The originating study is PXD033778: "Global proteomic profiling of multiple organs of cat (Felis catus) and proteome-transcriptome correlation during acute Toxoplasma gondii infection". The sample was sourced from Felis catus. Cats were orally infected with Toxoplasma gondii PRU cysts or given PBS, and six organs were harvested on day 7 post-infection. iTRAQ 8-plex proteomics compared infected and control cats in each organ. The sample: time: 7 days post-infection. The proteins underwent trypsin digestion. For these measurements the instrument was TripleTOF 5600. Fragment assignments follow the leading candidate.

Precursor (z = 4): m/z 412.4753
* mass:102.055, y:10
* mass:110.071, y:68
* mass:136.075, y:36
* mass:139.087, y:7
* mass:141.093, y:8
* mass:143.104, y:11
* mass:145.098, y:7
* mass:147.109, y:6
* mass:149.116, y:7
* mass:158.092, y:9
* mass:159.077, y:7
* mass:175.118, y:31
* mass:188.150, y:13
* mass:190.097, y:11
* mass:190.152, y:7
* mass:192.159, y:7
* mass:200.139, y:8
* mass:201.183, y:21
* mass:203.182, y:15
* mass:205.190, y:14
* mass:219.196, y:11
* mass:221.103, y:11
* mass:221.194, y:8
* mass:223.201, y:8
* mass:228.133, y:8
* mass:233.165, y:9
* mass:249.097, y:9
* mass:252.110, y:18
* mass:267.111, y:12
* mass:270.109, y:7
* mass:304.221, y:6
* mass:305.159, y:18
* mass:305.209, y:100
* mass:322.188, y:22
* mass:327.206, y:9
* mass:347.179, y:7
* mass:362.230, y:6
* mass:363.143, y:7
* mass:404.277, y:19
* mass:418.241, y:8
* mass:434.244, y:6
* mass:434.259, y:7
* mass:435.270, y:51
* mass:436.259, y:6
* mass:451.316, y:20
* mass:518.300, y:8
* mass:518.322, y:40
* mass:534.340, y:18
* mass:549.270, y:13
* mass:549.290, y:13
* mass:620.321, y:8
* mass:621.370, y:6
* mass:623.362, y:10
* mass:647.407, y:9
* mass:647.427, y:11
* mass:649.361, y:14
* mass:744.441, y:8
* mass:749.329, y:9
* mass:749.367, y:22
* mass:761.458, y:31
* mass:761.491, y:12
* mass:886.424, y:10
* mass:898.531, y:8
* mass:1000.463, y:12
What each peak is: 175.118 y1+ +R, 322.188 y2+ +F, 435.270 y3+ +L, 534.340 y4+ +V, 647.427 y5+ +L, 761.458 y6+ +N, 898.531 y7+ +H, 434.259 b1+ +(+304.21)-E, 549.290 b2+ +D, 620.321 b3+ +A, 749.367 b4+ +E, 886.424 b5+ +H, 1000.463 b6+ +N, 158.092 y1-NH3+, 305.159 y2-NH3+, 418.241 y3-NH3+, 744.441 y6-NH3+, 327.206 NLV internal, 102.055 imm. E, 110.071 imm. H
Proposed sequence: (+304.21)-EDAEHNLVLFR - very strong, 99%
Chemical formula: C66[13C]7H115N20[15N]O22
Theoretical neutral mass: 1645.8731 Da
Explained intensity: 39%
Bond coverage: 10 of 10
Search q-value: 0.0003
Protein: Peripherin (PRPH, A0ABI7ZKE3)
Measured neutral mass: 1645.872 Da